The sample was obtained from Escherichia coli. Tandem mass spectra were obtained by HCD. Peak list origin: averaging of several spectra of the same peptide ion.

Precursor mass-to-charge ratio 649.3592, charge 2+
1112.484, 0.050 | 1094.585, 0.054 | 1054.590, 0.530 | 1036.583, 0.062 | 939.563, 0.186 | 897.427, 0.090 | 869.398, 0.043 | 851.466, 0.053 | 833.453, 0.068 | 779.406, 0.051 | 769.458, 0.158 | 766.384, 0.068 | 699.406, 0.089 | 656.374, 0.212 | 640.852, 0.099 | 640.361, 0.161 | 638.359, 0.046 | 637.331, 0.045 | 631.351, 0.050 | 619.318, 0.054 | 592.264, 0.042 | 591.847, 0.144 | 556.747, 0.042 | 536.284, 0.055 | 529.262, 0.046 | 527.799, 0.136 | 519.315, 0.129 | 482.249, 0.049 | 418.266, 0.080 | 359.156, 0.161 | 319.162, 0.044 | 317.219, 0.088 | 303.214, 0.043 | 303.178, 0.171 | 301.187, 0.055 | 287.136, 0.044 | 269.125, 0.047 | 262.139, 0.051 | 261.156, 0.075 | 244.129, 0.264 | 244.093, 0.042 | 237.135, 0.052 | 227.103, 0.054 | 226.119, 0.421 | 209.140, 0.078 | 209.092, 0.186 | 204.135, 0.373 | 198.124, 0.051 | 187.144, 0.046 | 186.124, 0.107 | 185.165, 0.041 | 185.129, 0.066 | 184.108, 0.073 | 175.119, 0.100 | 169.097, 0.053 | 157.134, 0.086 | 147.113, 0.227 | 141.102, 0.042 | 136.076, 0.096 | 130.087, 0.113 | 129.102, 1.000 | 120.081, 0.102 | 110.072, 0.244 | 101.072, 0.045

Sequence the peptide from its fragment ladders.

The precursor is at m/z 649.3592, its charge is 2+, and its neutral mass is 1296.704 Da.

Reading the y ions from the C-terminus, with water plus a proton (19.018) as the start:
y1 147.113: +128.095 = K
y2 204.135: +57.022 = G
y3 317.219: +113.084 = L/I
y4 418.266: +101.047 = T
y5 519.315: +101.049 = T
y6 656.374: +137.059 = H
y7 769.458: +113.084 = L/I
y9 939.563: +170.105 = maybe A + V, or G + L/I; order not shown
y10 1054.590: +115.027 = possibly D
Remainder from the last y ion to MH+: 243.12 = maybe D + K, or R + S; order not shown

The b ladder begins at 1.007 (a proton) and is read from the N-terminus:
b2 244.129: +243.122 = maybe D + K, or R + S; order not shown
b3 359.156: +115.027 = possibly D
b5 529.262: +170.106 = maybe A + V, or G + L/I; order not shown
b7 779.406: +250.144 = maybe H + L/I; order not shown
b ion 1094.585: +315.179 = unidentified residues
Last b ion to whole peptide (MH+, less water): 185.12 = maybe G + K; order not shown

That gives [gap 243.122][gap 115.027][gap 170.106]LHTTLGK; these steps do not settle the rest. Mass does not tell L from I, so L stands for either.

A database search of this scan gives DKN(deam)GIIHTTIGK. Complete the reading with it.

243.122 Da is DK, whose residues add up to 243.122.
115.027 Da is N(deam), whose residues add up to 115.027.
170.106 Da is GI, whose residues add up to 170.106.
Calculated mass 1296.704 Da; observed 1296.704 Da.

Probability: 0.99
Matched peaks: 129.102 is y1-H2O | 1054.590 is y10 | 226.119 is b2-H2O | 204.135 is y2 | 244.129 is b2 | 110.072 is immonium H | 147.113 is y1 | 656.374 is y6 | 939.563 is y9 | 640.361 is prec-H2O++ | 359.156 is b3 | 769.458 is y7 | 591.847 is y11++ | 527.799 is y10++ | 519.315 is y5 | 130.087 is y1-NH3 | 186.124 is y2-H2O | 640.852 is prec-NH3++ | 317.219 is y3 | 418.266 is y4 | 1036.583 is y10-H2O | 227.103 is b2-NH3 | 1094.585 is b10 | 779.406 is b7 | 482.249 is b9-H2O++ | 529.262 is b5 | 638.359 is y6-H2O